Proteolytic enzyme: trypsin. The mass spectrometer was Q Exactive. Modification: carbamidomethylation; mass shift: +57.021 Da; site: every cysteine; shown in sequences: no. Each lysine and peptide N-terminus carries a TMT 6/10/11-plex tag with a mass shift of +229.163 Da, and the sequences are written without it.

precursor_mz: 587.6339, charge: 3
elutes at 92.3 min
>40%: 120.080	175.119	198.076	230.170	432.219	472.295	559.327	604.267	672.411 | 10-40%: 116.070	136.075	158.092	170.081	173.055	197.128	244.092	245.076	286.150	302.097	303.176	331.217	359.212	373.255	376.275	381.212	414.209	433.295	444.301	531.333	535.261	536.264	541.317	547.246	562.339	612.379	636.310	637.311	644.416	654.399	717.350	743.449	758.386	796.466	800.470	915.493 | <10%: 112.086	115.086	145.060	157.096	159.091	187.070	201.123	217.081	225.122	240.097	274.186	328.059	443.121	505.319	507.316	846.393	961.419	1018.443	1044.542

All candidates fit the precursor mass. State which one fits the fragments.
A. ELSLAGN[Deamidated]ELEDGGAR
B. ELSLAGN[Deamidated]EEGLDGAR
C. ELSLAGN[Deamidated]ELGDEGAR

ELSLAGN[Deamidated]ELGDEGAR, listed as C.

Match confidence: secure
Peaks accounted for:
  559.33 b3
  175.12 y1
  604.27 y6
  432.22 y4
  672.41 b4
  230.17 tag ion
  472.30 b2
  359.21 b1
  915.49 b7
  158.09 y1-NH3
  303.18 y3
  541.32 b3-H2O
  717.35 y7
  644.42 a4
  743.45 b5
  654.40 b4-H2O
  244.09 AGN[Deamidated] internal
  173.06 GN[Deamidated] internal
  245.08 N[Deamidated]E internal
  800.47 b6
  444.30 a2
  531.33 a3
  302.10 GN[Deamidated]E internal
  547.25 y5
  286.15 y3-NH3
  331.22 a1
  414.21 y4-H2O
  201.12 LS internal
  846.39 y8
  112.09 imm R-NH3
  217.08 N[Deamidated]E-CO internal
  1044.54 b8
  961.42 y9
  1018.44 y10
  145.06 GN[Deamidated]-CO internal
  187.07 EG internal